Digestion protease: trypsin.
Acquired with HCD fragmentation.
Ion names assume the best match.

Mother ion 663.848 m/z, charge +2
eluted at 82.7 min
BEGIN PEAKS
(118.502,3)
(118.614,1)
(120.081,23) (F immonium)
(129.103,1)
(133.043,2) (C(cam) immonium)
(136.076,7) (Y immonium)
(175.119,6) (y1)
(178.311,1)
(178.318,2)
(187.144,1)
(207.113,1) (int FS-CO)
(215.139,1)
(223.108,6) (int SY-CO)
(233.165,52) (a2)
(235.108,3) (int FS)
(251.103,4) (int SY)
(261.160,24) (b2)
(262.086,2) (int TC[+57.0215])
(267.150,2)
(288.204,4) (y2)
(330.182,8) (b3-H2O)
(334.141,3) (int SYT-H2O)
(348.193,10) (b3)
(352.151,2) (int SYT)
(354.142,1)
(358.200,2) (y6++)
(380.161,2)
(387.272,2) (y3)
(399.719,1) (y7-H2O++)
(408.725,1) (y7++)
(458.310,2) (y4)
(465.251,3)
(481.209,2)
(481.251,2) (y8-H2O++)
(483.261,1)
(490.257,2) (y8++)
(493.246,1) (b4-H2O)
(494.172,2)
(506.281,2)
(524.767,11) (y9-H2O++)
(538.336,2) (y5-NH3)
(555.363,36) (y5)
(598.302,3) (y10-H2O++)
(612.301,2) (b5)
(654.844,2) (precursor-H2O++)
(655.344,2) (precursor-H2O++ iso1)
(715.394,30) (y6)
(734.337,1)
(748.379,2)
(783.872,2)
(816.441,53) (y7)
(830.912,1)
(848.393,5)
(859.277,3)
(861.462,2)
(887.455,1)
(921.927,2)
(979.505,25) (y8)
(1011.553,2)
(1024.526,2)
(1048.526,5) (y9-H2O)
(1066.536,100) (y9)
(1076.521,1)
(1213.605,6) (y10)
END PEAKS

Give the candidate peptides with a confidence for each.
LFSYTC[+57.0215]PAVLR - 0.99

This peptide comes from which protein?
Ephrin type-B receptor 6 (EPHB6, O15197), residues 227 to 237.

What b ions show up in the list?
b2, b3 and b5.

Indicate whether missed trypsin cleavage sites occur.
It has none.

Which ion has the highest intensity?
mz=1066.536; ion=y9; description=the last 9 residues (SYTCPAVLR), charge 1+